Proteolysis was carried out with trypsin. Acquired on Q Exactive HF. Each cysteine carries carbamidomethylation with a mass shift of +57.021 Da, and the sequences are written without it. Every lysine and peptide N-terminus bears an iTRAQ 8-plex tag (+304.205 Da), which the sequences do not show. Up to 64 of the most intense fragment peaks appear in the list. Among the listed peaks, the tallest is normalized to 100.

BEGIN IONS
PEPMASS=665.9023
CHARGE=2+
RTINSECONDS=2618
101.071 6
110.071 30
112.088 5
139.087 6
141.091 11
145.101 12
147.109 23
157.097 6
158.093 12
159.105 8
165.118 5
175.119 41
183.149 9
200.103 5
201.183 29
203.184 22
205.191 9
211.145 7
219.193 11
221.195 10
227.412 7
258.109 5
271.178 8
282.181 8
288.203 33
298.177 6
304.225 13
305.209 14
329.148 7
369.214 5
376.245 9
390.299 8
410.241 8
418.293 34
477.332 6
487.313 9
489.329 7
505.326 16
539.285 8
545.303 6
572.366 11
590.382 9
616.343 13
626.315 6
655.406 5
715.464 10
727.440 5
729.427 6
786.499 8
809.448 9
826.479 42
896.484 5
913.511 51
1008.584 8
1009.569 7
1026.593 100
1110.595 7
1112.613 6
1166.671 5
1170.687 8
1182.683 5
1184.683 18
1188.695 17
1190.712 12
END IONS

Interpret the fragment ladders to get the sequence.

For the precursor at m/z 665.9023 in charge state 2+, the neutral mass is 1329.790 Da.

y ladder as read from the C-terminus, with water plus a proton (19.018) as the base:
y1 175.119: +156.101 = R
y2 288.203: +113.084 = L/I
y4 545.303: +257.100 = a gap that could be A + W, or C(+57.02) + P, or E + Q
y5 616.343: +71.040 = A
y6 729.427: +113.084 = L/I
y7 826.479: +97.052 = P
y8 913.511: +87.032 = S
Last y ion to MH+: 417.29 = L/I with the terminal +304.21

Series: b; read from: N-terminus; start: a proton (1.007):
b1 418.293: +417.286 = L/I with the terminal +304.21
b2 505.326: +87.033 = S
b4 715.464: +210.138 = a gap that could be L/I + P
b5 786.499: +71.035 = A

The steps fix LSPLA<257.100>LR, where a mass stands for residues that they leave open. Any L could be I.

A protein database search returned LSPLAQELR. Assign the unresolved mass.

257.100 = QE (calculated 257.101)
Calculated mass 1329.792 Da; observed 1329.790 Da.

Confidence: 99%
Matched peaks: {"101.071": "immonium Q", "112.088": "immonium R-NH3", "158.093": "y1-NH3", "175.119": "y1", "183.149": "int(PL-CO)", "200.103": "int(AQ)", "211.145": "int(PL)", "258.109": "int(QE)", "271.178": "y2-NH3", "282.181": "int(PLA)", "288.203": "y2", "298.177": "int(SPL)", "329.148": "int(AQE)", "369.214": "int(SPLA)", "390.299": "a1", "410.241": "int(PLAQ)", "418.293": "b1", "477.332": "a2", "487.313": "b2-H2O", "505.326": "b2", "539.285": "int(PLAQE)", "545.303": "y4", "616.343": "y5", "715.464": "b4", "729.427": "y6", "786.499": "b5", "809.448": "y7-NH3", "826.479": "y7", "896.484": "y8-NH3", "913.511": "y8"}